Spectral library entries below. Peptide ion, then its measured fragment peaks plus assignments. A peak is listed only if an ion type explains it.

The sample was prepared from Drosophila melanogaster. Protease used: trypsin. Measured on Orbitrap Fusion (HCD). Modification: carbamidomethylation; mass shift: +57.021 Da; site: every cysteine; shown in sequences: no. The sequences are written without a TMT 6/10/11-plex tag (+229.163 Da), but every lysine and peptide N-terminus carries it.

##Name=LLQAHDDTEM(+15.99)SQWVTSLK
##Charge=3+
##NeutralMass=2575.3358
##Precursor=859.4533
# Peak m/z,rel_int,Annotation
110.071,677,imm. H
159.091,249,imm. W
209.103,82,AH internal
216.098,110,SQ internal
230.169,1000,tag ion
315.260,142,a1
343.253,477,b1
376.275,647,y1
396.750,175,b5++
454.264,217,b6++
456.338,229,b2
489.360,363,y2
511.777,455,b7++
553.295,308,b8-H2O++
562.301,143,b8++
576.392,587,y3
584.396,303,b3
617.816,353,b9-H2O++
626.822,471,b9++
655.432,368,b4
677.440,917,y4
700.339,223,b10++
734.851,117,b11-H2O++
764.495,80,a5
776.509,540,y5
792.492,230,b5
807.885,103,b12++
907.521,117,b6
962.586,187,y6
1022.549,196,b7
1252.634,136,b9
Confidence in the match: 99%

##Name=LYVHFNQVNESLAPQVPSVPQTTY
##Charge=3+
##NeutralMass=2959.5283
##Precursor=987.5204
# Peak m/z,rel_int,Annotation
110.071,128,imm. H
120.081,290,imm. F
136.076,76,imm. Y
167.081,64,PS-H2O internal
185.092,56,PS internal
198.123,113,PQ-CO internal
203.102,62,TT internal
226.118,1000,PQ internal
230.169,200,tag ion
266.150,82,VPS-H2O internal
284.160,52,VPS internal
297.156,49,APQ internal
309.155,76,PQT-H2O internal
325.186,180,PQV internal
327.166,204,PQT internal
343.254,67,b1
371.727,140,b4++
428.214,83,PQTT internal
445.260,51,b5++
502.282,168,b6++
506.317,110,b2
566.311,296,b7++
591.276,67,y5-H2O
605.386,196,b3
609.287,292,y5
615.845,214,b8++
672.867,79,b9++
714.448,43,a4
728.874,55,b10-NH3++
737.388,140,b10++
737.890,167,b10++ isotope
742.445,253,b4
771.896,172,b11-H2O++
772.397,236,b11-NH3++
780.902,147,b11++
828.439,58,b12-H2O++
828.939,86,b12-NH3++
872.962,83,b13++
889.511,88,b5
1003.556,44,b6
1131.615,89,b7
1230.681,80,b8
1744.918,56,b13
Confidence in the match: 99%

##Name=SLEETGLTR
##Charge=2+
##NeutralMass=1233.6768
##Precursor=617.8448
# Peak m/z,rel_int,Annotation
112.087,113,imm. R-NH3
158.092,243,y1-NH3
175.119,859,y1
230.170,1000,tag ion
259.140,177,y2-NH3
276.166,63,y2
289.207,91,a1
317.202,195,b1
430.286,174,b2
547.320,207,y5
559.328,308,b3
660.375,97,a4
676.361,85,y6
688.369,282,b4
789.417,127,b5
805.402,88,y7
828.430,101,b6-H2O
846.438,514,b6
918.488,79,y8
931.527,113,a7
959.523,68,b7
Confidence in the match: 99%